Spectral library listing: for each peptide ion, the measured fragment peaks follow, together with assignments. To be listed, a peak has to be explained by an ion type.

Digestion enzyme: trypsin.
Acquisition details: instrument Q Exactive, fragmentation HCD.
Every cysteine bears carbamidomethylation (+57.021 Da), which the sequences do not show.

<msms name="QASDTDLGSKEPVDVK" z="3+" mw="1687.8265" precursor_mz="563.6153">
<x>129.102 130.086 147.113 172.108 183.076 200.103 228.171 246.181 270.108 312.157 384.150 536.301 557.329 600.224 644.343 644.843 788.346 857.361 958.519</x>
<I>100 35 53 14 16 6 11 93 5 15 6 18 22 30 5 5 10 5 14</I>
<label>"y(1)-H2O" "y(1)-NH3" "y(1)" "a(2)" "b(2)-NH3" "b(2)" "y(2)-H2O" "y(2)" "b(3)-NH3" "int PVD" "b(4)-H2O" "y(10)^2+" "y(5)" "b(6)-H2O" "y(12)^2+" "y(12)^2+ 13C" "b(8)" "b(9)-H2O" "y(9)"</label>
</msms>
Match probability: 0.99